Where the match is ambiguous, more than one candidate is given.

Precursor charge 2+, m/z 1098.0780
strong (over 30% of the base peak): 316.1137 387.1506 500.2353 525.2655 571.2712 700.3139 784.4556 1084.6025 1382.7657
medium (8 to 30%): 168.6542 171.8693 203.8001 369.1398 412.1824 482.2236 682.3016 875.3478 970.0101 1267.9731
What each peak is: 571.2712 b6+ | 500.2353 b5+ | 387.1506 b4+ | 784.4556 y7+ | 700.3139 b7+ | 1382.7657 y13+ | 525.2655 int PEANI | 316.1137 b3+ | 1084.6025 y10+ | 482.2236 b5-H2O+ | 369.1398 b4-H2O+ | 412.1824 int PEAN | 682.3016 b7-H2O+
Likeliest peptide: [Acetyl]-TGDALAELGQLATQPEANIIK 0.40

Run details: The sample comes from Flavobacterium johnsoniae UW101. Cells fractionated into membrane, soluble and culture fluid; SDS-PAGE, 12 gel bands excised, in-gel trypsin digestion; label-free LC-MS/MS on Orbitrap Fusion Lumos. Recorded for this sample: strain: UW101; extract: SDS-PAGE gel bands, trypsin digest. Digestion of the proteins employed trypsin. Instrument = Orbitrap Fusion Lumos.